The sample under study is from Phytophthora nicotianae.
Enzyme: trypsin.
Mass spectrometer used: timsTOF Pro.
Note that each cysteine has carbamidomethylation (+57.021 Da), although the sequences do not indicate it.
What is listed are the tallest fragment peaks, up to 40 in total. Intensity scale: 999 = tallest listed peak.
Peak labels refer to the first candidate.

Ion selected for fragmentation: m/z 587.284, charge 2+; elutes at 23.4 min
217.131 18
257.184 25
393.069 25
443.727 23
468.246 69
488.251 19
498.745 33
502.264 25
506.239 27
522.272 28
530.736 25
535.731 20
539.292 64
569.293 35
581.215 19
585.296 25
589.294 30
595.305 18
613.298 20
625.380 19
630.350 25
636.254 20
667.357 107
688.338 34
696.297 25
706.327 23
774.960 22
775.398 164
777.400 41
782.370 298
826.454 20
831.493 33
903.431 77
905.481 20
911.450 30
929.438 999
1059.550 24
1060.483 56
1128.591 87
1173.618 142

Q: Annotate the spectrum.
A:
929.438	y8
782.370	y7
468.246	y4
539.292	y5
1060.483	y9
530.736	y9²⁺
706.327	b6

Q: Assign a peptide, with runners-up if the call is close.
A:
1) LMFDQAYASK, probability 0.99

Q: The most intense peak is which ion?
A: At m/z 929.438 the ion is y8, which denotes the last 8 residues (FDQAYASK), charge 1+.